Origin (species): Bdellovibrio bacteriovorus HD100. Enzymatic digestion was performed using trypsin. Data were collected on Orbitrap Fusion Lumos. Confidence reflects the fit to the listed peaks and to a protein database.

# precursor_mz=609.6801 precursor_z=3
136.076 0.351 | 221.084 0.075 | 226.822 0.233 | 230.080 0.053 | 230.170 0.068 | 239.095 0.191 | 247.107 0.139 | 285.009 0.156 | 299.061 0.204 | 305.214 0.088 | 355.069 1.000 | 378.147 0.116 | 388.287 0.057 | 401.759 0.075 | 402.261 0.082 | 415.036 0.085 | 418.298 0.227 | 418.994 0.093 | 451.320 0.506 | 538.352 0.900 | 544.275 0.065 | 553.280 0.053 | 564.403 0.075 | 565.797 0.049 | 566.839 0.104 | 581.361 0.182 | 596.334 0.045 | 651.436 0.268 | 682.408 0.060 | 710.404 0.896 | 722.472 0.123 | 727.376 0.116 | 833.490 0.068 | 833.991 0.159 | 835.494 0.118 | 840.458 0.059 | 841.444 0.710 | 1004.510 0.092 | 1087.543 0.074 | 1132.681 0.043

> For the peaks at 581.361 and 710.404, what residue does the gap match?
The peaks are 129.043 apart, matching glutamate (E) with residue mass 129.043.

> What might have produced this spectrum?
[TMTpro]-IYEMYTAISK[TMTpro], 99%

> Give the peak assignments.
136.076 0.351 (immonium Y) | 221.084 0.075 (n/a) | 226.822 0.233 (n/a) | 230.080 0.053 (n/a) | 230.170 0.068 (n/a) | 239.095 0.191 (n/a) | 247.107 0.139 (n/a) | 285.009 0.156 (n/a) | 299.061 0.204 (n/a) | 305.214 0.088 (tag ion) | 355.069 1.000 (n/a) | 378.147 0.116 (n/a) | 388.287 0.057 (n/a) | 401.759 0.075 (n/a) | 402.261 0.082 (n/a) | 415.036 0.085 (n/a) | 418.298 0.227 (b1) | 418.994 0.093 (n/a) | 451.320 0.506 (y1) | 538.352 0.900 (y2) | 544.275 0.065 (n/a) | 553.280 0.053 (n/a) | 564.403 0.075 (n/a) | 565.797 0.049 (n/a) | 566.839 0.104 (n/a) | 581.361 0.182 (b2) | 596.334 0.045 (n/a) | 651.436 0.268 (y3) | 682.408 0.060 (a3) | 710.404 0.896 (b3) | 722.472 0.123 (y4) | 727.376 0.116 (n/a) | 833.490 0.068 (n/a) | 833.991 0.159 (n/a) | 835.494 0.118 (n/a) | 840.458 0.059 (n/a) | 841.444 0.710 (b4) | 1004.510 0.092 (b5) | 1087.543 0.074 (b6-H2O) | 1132.681 0.043 (n/a)

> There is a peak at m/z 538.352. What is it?
The annotation at m/z 538.352 is y2, which stands for the last 2 residues (SK), charge 1+.

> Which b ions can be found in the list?
b1, b2, b3, b4 and b5.